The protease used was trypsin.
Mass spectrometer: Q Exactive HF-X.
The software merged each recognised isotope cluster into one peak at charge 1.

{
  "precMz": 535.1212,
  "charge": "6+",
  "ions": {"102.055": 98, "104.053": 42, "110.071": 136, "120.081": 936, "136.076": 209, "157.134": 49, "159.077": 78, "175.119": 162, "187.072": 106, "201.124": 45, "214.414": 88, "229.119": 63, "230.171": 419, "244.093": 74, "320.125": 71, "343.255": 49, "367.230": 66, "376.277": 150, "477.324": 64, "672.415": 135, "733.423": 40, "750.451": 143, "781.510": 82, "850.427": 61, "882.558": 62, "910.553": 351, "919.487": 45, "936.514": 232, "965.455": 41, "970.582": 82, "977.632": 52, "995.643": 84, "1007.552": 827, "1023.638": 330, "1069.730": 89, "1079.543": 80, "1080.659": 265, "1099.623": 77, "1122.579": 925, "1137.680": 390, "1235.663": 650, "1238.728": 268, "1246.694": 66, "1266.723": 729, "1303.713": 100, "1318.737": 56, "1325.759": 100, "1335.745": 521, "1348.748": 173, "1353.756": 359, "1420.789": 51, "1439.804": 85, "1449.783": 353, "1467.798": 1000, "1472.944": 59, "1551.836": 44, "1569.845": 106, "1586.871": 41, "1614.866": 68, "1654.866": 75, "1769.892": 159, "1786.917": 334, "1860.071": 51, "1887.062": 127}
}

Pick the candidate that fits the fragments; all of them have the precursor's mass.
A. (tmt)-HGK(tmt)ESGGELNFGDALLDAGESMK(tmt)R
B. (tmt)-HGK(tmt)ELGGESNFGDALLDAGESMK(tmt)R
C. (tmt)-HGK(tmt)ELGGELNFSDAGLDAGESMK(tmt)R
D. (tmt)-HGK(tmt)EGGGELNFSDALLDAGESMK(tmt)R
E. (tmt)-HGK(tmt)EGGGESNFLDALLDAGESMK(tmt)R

B = (tmt)-HGK(tmt)ELGGESNFGDALLDAGESMK(tmt)R.

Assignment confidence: 0.99
Ions assigned: 1467.798 (b(10)) | 120.081 (imm F) | 1122.579 (y(8)) | 1007.552 (y(7)) | 1266.723 (b(8)) | 1235.663 (y(9)) | 1335.745 (b(9)-H2O) | 230.171 (tag ion) | 1137.680 (b(7)) | 1353.756 (b(9)) | 1449.783 (b(10)-H2O) | 910.553 (b(4)) | 1786.917 (b(13)) | 1023.638 (b(5)) | 1238.728 (a(8)) | 1080.659 (b(6)) | 936.514 (y(6)) | 1348.748 (y(10)) | 175.119 (y(1)) | 1769.892 (b(13)-NH3) | 750.451 (y(4)) | 110.071 (imm H) | 187.072 (GE internal) | 1325.759 (a(9)) | 102.055 (imm E) | 1439.804 (a(10)) | 995.643 (a(5)) | 781.510 (b(3)) | 159.077 (GE-CO internal) | 1654.866 (b(12)-NH3) | 244.093 (GGE internal) | 320.125 (FGD internal) | 1614.866 (b(11)) | 367.230 (b(1)) | 229.119 (LD internal) | 882.558 (a(4)) | 919.487 (y(6)-NH3) | 201.124 (LD-CO internal) | 104.053 (imm M) | 1586.871 (a(11)) | 733.423 (y(4)-NH3)